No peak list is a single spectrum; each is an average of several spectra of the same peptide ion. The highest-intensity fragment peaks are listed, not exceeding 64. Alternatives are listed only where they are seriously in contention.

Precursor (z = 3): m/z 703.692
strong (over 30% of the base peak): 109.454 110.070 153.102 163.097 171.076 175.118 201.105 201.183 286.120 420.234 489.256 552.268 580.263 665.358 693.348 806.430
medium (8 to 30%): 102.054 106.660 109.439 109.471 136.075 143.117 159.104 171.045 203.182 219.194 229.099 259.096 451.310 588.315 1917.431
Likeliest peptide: [iTRAQ8plex]-DC[Carbamidomethyl]LLPMGITSENVAER (90%)
Modified residues: an iTRAQ 8-plex tag on the N-terminus and carbamidomethylation on C2; Theoretical neutral mass: 2108.0549 Da; Taxon: Arabidopsis thaliana; Residues whose order the peaks leave open: P5-E15
Explained peaks:
y(1)+ +R: 175.118
b(1)+ +[iTRAQ8plex]-D: 420.234
b(2)+ +C[Carbamidomethyl]: 580.263
b(3)+ +L: 693.348
b(4)+ +L: 806.430
a(2)+: 552.268
a(3)+: 665.358
internal-PM-CO: 201.105
internal-PM: 229.099
internal-PMG: 286.120
imm. E: 102.054

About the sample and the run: This one is from Arabidopsis thaliana. Fragmentation: HCD.